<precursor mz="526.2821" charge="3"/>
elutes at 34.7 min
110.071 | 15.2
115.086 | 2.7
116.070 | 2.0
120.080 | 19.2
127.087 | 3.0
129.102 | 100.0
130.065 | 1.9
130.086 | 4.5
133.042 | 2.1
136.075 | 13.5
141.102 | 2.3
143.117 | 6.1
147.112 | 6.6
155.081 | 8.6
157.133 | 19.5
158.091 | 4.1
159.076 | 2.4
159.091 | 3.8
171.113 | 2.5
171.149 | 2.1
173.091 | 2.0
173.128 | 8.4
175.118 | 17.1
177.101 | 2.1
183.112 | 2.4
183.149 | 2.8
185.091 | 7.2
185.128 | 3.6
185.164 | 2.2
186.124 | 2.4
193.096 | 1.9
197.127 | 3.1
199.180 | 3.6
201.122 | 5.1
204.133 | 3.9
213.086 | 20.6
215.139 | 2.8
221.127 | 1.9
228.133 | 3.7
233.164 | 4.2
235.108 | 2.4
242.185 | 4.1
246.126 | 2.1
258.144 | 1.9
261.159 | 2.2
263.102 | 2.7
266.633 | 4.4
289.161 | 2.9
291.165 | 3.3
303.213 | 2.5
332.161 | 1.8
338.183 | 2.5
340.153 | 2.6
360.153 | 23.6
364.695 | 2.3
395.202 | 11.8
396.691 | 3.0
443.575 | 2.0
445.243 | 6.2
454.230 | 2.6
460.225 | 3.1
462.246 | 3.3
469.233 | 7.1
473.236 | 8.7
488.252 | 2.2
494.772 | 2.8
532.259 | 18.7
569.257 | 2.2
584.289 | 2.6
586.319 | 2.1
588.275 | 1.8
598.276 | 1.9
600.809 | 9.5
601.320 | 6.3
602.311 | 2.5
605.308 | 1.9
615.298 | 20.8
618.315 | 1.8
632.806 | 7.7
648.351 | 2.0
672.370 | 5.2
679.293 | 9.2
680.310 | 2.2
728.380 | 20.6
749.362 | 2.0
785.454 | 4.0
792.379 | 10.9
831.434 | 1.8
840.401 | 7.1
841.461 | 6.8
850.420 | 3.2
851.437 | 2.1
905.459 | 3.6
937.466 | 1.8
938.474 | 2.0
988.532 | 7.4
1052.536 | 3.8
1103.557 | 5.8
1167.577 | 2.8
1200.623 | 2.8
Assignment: ALKPDFIIM[Oxidation]HGYR
Probability: 99%
Not ruled out: n/a
Formula: C73H113N19O18S
Calculated mass: 1575.8232 Da
Bonds covered: 11 of 12
Protein: Uncharacterized protein (PHATR_46929, B5Y488)
Order not shown by the fragments: A1-L2
Fragment matches:
110.071  imm(H)
120.080  imm(F)
136.075  imm(Y)
157.133  a2
158.091  y1-NH3
175.118  y1
185.128  b2
197.127  b4-NH3++
266.633  y4++
338.183  y2
340.153  y5++
360.153  int(PDF)
364.695  y6-CH4SO++
395.202  y3
396.691  y6++
473.236  int(PDFI)
532.259  y4
584.289  y9++
586.319  int(PDFII)
600.809  y10-CH4SO++
615.298  y5-CH4SO
632.806  y10++
672.370  b6
679.293  y5
728.380  y6-CH4SO
785.454  b7
792.379  y6
841.461  y7-CH4SO
905.459  y7
988.532  y8-CH4SO
1052.536  y8
1103.557  y9-CH4SO
1167.577  y9

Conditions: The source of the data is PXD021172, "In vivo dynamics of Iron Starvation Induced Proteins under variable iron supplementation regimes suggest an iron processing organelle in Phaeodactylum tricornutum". This one is from Phaeodactylum tricornutum. Sample details: material: cells. The digest was prepared with trypsin. Instrument for these spectra: Q Exactive Plus.